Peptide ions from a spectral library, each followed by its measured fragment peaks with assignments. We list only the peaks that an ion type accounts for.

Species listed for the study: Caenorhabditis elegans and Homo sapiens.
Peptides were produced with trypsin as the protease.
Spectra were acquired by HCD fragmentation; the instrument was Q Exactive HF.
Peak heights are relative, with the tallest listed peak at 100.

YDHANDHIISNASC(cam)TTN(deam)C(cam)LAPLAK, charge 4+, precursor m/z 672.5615
186.09 [16.6] [internal AN]
201.12 [20.6] [y2-NH3]
202.08 [8.7] [internal SN]
211.14 [18.6] [internal PL]
218.15 [28.3] [y2]
282.18 [24.5] [internal LAP]
386.20 [15.9] [internal ISNA]
416.16 [12.8] [b3]
427.16 [35.4] [b7(2+)]
428.29 [100.0] [y4]
483.71 [32.3] [b8(2+)]
499.32 [40.9] [y5]
540.25 [22.7] [b9(2+)]
574.76 [11.0] [b10-H2O(2+)]
583.76 [8.9] [b10(2+)]
612.41 [23.6] [y6]
631.78 [28.5] [b11-H2O(2+)]
640.79 [41.6] [b11(2+)]
676.31 [43.1] [b12(2+)]
710.82 [17.4] [b13-H2O(2+)]
711.32 [19.6] [b13-H2O(2+) 13C]
716.27 [11.3] [b6]
719.83 [15.4] [b13(2+)]
853.32 [28.3] [b7]
870.43 [15.5] [y8-NH3]
887.47 [29.4] [y8]
966.41 [16.6] [b8]
988.51 [11.7] [y9]
1079.49 [11.5] [b9]
Confidence: 90%

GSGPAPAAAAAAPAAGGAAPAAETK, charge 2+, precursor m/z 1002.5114
147.11 [14.8] [y1]
214.12 [15.4] [internal AAA]
240.13 [65.7] [internal APA]
248.16 [20.2] [y2]
297.16 [9.9] [internal PAAG]
311.17 [30.9] [internal APAA]
369.18 [23.6] [internal PAAE]
382.21 [20.6] [internal PAAAA]
448.24 [13.4] [y4]
453.25 [16.8] [internal PAAAAA]
556.29 [17.8] [y13(2+)]
616.33 [100.0] [y6]
687.37 [23.3] [y7]
815.43 [14.2] [y9]
872.45 [29.4] [y10]
943.48 [18.9] [y11]
1014.52 [9.9] [y12]
1111.58 [82.5] [y13]
1182.61 [15.0] [y14]
1253.64 [10.0] [y15]
Confidence: 99%

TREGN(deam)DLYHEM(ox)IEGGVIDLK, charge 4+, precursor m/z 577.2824
260.20 [46.8] [y2]
375.22 [30.7] [y3]
488.31 [33.0] [y4]
544.24 [42.1] [b9(2+)]
559.25 [24.5] [b5]
608.77 [73.0] [b10(2+)]
673.28 [10.8] [b11-H2O(2+)]
674.27 [36.8] [b6]
682.28 [100.0] [b11(2+)]
701.42 [40.0] [y7]
738.82 [9.9] [b12(2+)]
787.36 [10.9] [b7]
922.43 [9.8] [a8]
950.42 [32.4] [b8]
1087.48 [8.8] [b9]
Confidence: 95%

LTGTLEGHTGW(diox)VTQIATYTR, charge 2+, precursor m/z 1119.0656
175.12 [100.0] [y1]
195.09 [25.7] [internal GH]
201.12 [27.1] [internal VT]
215.14 [37.4] [b2]
254.15 [41.7] [b3-H2O]
259.14 [25.0] [y2-NH3]
272.17 [22.6] [b3]
276.17 [24.7] [y2]
296.14 [24.4] [internal GHT]
355.20 [43.6] [b4-H2O]
373.20 [31.2] [b4]
437.21 [24.2] [internal LEGH]
439.23 [31.1] [y3]
484.24 [22.5] [b10(2+)]
611.31 [43.6] [y5]
724.40 [30.4] [y6]
781.42 [40.1] [a8]
809.42 [41.2] [b8]
852.45 [36.5] [y7]
910.46 [36.7] [b9]
953.50 [37.3] [y8]
1011.99 [24.0] [y18(2+)]
1052.56 [46.4] [y9]
1252.61 [48.3] [y10-H2O]
1309.66 [26.6] [y11-H2O]
1327.65 [59.3] [y11]
1428.70 [45.8] [y12]
1751.82 [21.9] [y15]
Confidence: 90%